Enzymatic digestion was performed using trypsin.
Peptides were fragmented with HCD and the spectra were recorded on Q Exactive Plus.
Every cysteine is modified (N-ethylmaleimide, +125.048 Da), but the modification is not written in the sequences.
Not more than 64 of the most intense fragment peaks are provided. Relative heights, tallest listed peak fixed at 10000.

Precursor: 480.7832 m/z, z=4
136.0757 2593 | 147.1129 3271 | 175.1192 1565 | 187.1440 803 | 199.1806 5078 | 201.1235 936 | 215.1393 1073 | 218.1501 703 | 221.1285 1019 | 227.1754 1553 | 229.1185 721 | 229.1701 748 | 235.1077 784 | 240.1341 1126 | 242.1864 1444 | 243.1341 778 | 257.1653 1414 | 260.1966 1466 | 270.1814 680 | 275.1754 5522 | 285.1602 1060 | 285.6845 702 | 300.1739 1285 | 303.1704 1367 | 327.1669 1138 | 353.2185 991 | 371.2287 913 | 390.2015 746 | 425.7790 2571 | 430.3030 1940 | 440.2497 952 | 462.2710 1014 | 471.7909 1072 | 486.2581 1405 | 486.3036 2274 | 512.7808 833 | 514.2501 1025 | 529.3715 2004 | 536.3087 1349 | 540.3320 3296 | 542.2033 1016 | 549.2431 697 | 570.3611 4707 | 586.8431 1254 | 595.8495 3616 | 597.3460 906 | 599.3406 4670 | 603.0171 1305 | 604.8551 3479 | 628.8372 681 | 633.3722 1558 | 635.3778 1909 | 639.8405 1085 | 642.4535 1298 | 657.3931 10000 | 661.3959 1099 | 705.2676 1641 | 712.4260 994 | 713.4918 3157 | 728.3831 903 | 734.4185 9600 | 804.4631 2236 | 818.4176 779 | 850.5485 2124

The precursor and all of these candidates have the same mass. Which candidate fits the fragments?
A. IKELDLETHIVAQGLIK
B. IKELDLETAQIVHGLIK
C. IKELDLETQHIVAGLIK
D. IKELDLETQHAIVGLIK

D; IKELDLETQHAIVGLIK. b and y ions with a match: 13 for A, 13 for B, 16 for C and 19 for D.

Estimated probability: 99%
Peak annotations:
ion	m/z
y1	147.1129
y2	260.1966
y3++	187.1440
y4	430.3030
y5	529.3715
y6	642.4535
y7	713.4918
y8	850.5485
y8++	425.7790
y10++	540.3320
y11++	604.8551
y12++	661.3959
y16+++	603.0171
b2	242.1864
b3	371.2287
b5	599.3406
b5++	300.1739
b6	712.4260
b11++	639.8405
y11-H2O++	595.8495
b3-H2O	353.2185
IVG internal	270.1814
KELD internal	486.2581